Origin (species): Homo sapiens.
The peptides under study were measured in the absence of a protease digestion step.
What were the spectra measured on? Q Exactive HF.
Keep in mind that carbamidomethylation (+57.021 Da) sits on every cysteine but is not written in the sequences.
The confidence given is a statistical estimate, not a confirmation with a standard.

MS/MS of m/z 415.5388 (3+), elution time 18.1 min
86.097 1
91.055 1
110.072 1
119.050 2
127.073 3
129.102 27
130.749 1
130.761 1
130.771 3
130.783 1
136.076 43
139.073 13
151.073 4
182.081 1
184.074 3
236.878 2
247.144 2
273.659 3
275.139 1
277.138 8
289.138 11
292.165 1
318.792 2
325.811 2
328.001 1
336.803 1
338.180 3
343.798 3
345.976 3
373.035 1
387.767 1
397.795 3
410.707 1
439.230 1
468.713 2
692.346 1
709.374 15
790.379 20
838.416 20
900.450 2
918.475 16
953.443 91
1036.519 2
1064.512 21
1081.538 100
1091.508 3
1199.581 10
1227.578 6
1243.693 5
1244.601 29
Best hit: YKDENRTRY
Estimated confidence: 0.99
Mods: none | Formula: C53H81N17O18 | Calculated mass: 1243.5945 Da | Intensity explained: 66% | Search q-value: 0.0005 | Organism: Homo sapiens | Measured neutral mass: 1243.595 Da | Order not shown by the fragments: N5-R6
Peak labels: 182.08 is y1 +Y, 338.18 is y2 +R, 439.23 is y3 +T, 709.37 is y5 +NR, 838.42 is y6 +E, 953.44 is y7 +D, 1081.54 is y8 +K, 292.17 is b2 +YK, 692.35 is y5-NH3, 410.71 is y6-H2O++, 468.71 is y7-NH3++, 1064.51 is y8-NH3, 275.14 is b2-NH3, 1244.60 is parent, 136.08 is immonium Y